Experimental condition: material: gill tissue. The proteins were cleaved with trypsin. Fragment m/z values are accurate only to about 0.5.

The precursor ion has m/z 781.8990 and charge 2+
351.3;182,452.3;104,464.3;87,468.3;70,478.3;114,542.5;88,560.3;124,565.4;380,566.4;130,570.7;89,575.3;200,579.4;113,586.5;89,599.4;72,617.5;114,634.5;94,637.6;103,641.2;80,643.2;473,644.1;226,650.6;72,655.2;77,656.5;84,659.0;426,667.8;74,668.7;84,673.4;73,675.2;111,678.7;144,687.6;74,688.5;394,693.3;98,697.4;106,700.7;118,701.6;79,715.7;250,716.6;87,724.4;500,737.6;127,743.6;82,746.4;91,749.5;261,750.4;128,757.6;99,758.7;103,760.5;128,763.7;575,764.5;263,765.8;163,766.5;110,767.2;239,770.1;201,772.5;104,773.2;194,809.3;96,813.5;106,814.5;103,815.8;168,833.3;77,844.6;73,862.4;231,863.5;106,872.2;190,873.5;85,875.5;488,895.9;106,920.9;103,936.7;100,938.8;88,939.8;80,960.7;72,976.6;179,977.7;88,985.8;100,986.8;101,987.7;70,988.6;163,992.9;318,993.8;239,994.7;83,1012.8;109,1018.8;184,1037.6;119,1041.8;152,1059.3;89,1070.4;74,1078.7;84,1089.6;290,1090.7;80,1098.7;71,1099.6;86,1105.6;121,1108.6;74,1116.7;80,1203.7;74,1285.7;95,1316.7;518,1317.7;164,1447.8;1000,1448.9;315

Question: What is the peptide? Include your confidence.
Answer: AVFDAAISSGVANIMP
ID confidence: secure
Not ruled out: none

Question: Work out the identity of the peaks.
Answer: b15 = 1447.8, b14 = 1316.7, y9 = 875.5, b7 = 688.5, b15 13C = 1448.9, b12 = 1089.6, b6 = 575.3, precursor-H2O²⁺ = 773.2, b14 13C = 1317.7, y10 = 988.6, b12 13C = 1090.7, b13 = 1203.7, b9-H2O = 844.6

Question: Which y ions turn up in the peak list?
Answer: y9 and y10.